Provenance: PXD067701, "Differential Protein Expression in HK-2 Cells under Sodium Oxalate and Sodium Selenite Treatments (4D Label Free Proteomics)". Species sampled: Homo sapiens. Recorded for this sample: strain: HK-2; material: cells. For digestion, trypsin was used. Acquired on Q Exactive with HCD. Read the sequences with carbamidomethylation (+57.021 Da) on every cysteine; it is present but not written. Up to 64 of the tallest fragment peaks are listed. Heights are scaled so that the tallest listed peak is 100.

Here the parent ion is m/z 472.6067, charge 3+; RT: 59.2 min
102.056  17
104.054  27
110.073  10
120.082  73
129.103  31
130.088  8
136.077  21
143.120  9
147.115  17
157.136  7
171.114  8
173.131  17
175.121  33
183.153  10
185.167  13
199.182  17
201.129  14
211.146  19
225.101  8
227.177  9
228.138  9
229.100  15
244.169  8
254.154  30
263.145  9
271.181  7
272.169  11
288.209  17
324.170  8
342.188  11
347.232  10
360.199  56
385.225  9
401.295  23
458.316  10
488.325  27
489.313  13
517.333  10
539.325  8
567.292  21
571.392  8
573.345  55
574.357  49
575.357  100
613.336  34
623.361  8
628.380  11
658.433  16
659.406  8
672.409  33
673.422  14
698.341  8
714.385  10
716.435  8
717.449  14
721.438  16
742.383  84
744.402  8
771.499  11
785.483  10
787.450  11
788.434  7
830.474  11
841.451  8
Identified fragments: 175.121: y_1 +R; 288.209: y_2 +L; 401.295: y_3 +L; 488.325: y_4 +S; 575.357: y_5 +S; 385.225: b_3 +LRD; 613.336: b_5 +ID; 742.383: b_6 +E; 841.451: b_7 +V; 271.181: y_2-NH3; 714.385: a_6; 102.056: immonium E
Hits:
- LRDIDEVSSLLR, probability 0.99
Elemental formula: C60H106N18O21
Theoretical neutral mass: 1414.7780 Da
Precursor mass error: +14.3 ppm
Organism: Homo sapiens
Neutral mass: 1414.798 Da
Residues whose order the peaks leave open: L1-D3, I4-D5